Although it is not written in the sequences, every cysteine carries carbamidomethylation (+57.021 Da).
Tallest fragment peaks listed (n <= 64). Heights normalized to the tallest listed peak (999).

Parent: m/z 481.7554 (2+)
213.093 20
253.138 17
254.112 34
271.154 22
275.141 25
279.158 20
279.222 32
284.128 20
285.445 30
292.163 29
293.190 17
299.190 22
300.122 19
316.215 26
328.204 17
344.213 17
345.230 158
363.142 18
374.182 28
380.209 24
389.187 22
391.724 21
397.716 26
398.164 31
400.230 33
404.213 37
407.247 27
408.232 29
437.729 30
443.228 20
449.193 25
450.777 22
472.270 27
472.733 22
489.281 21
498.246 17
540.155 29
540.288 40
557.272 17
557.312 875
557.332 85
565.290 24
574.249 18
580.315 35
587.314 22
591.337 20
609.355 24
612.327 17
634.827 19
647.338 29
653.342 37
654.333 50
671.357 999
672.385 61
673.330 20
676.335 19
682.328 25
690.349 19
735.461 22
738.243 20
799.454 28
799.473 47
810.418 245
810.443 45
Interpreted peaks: y_3 345.230 | y_5 557.312 | y_5++ 279.158 | y_6 671.357 | y_7 799.454 | y_7++ 400.230 | y_3-NH3 328.204 | y_4-NH3 443.228 | y_5-NH3 540.288 | y_6-H2O 653.342 | y_6-NH3 654.333 | b_2-NH3 275.141 | b_3-NH3 389.187 | int PDA 284.128
Matches: {"YKNPDAVR": 0.99}
Modifications: none | Molecular formula: C42H67N13O13 | Calculated mass: 961.4981 Da | Share of listed intensity explained: 60% | Bond coverage: 4 of 7 | From protein: DNA-directed RNA polymerase II subunit 4 (NRPB4, O48890) | Precursor neutral mass: 961.496 Da

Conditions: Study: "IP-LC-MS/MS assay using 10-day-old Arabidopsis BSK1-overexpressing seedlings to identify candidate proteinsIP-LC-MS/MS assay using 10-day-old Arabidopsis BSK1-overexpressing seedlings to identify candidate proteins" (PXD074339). The sample was sourced from Arabidopsis thaliana. The sample: material: seedlings; time: 10 days; extract: anti-GFP immunoprecipitation. Cleavage enzyme: trypsin. How were the spectra acquired? On timsTOF Pro, using CID.